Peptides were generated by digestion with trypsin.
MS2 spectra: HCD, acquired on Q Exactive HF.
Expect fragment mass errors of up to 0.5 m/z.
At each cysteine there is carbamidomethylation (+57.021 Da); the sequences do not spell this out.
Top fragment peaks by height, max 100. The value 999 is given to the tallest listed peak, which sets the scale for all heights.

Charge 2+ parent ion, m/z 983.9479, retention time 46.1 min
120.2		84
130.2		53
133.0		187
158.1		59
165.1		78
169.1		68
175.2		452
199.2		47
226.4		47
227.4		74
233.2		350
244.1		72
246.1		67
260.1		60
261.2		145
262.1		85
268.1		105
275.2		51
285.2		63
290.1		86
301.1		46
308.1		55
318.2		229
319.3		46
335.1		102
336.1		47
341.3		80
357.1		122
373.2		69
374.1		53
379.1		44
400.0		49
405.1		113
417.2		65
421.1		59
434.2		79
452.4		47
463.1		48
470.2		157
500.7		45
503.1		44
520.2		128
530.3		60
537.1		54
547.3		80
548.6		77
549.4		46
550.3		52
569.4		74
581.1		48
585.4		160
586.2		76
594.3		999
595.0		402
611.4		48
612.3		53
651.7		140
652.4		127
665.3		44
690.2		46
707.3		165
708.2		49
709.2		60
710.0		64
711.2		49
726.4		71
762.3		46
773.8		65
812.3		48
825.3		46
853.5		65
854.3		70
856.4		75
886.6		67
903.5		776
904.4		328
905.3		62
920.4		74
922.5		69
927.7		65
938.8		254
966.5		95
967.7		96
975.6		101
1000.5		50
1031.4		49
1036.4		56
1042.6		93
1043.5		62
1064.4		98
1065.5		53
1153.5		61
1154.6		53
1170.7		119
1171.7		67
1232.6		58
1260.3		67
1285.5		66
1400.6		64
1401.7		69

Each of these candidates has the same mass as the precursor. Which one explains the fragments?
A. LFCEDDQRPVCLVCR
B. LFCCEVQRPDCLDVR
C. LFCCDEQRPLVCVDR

Answer: A

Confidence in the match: confident
Peak assignments:
120.2 → imm. F
158.1 → y1-17
175.2 → y1
233.2 → a2
261.2 → b2
335.1 → y2
417.2 → y3-17
421.1 → b3
434.2 → y3
547.3 → y4
550.3 → b4
594.3 → y9(2+)
651.7 → y10(2+)
665.3 → b5
707.3 → y5
708.2 → y5 iso1
762.3 → b6-18
773.8 → y12(2+)
903.5 → y7
904.4 → y7 iso1
1042.6 → y8-17
1043.5 → y8-17 iso1
1064.4 → b8
1065.5 → b8 iso1
1232.6 → a10